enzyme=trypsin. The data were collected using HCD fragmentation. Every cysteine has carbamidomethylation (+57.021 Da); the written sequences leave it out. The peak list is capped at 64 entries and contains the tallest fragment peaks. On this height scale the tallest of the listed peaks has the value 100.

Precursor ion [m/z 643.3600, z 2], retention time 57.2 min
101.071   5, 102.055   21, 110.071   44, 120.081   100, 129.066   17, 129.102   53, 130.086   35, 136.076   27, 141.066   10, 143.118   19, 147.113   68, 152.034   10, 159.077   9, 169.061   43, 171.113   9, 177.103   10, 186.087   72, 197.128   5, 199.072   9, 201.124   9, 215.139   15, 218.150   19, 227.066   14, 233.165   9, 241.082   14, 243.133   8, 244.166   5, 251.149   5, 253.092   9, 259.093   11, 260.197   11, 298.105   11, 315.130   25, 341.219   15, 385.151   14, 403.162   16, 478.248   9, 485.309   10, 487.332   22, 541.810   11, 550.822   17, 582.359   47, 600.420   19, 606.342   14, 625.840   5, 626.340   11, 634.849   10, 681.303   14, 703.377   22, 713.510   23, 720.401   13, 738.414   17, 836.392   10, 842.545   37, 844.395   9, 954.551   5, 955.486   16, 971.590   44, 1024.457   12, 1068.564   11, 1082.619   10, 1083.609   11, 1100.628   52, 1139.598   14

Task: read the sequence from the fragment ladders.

The precursor at m/z 643.3600 with charge 2+ has a neutral mass of 1284.705 Da.

y series, reading in from the C-terminus, initial value water plus a proton (19.018):
y1 147.113: +128.095 = K
y2 218.150: +71.037 = A
y4 487.332: +269.182 = a gap (could be L/I + R, in either order)
y5 600.420: +113.088 = L/I
y6 713.510: +113.090 = L/I
y7 842.545: +129.035 = E
y8 971.590: +129.045 = E
y9 1100.628: +129.038 = E
Mass difference, last y ion to MH+: 185.08 = a gap (could be A + N, or G + Q, in either order)

The b series is read from the N-terminus and starts from a proton (1.007):
b2 186.087: +185.080 = a gap (could be A + N, or G + Q, in either order)
b3 315.130: +129.043 = E
b? 955.486: +640.356 = a gap of unknown composition
b? 1068.564: +113.078 = L/I
b? 1139.598: +71.034 = A
Step from the last b ion to MH+ less water: 128.10 = K

From b 955.486, y 487.332 and the neutral mass: 156.10 = R

So far the sequence reads [185.080 Da]EEELLRLAK, with masses in place of the unread parts. L = Leu or Ile.

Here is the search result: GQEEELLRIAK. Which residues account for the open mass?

185.080 = GQ (calculated 185.080)
The peptide's calculated mass is 1284.704 Da.

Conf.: almost certain, 99%
Identified fragments: 186.09 b2 | 147.11 y1 | 129.10 y1-H2O | 1100.63 y9 | 971.59 y8 | 169.06 b2-NH3 | 842.55 y7 | 130.09 y1-NH3 | 315.13 b3 | 713.51 y6 | 487.33 y4 | 102.06 immonium E | 600.42 y5 | 218.15 y2 | 550.82 y9++ | 955.49 b8 | 215.14 internal EL-CO | 606.34 y10-NH3++ | 1139.60 b10 | 241.08 internal EE-H2O | 541.81 y9-H2O++ | 1083.61 y9-NH3 | 259.09 internal EE | 298.11 b3-NH3 | 1068.56 b9 | 634.85 p-NH3++ | 1082.62 y9-H2O | 478.25 b8++ | 201.12 y2-NH3 | 243.13 internal EL | 954.55 y8-NH3 | 101.07 immonium Q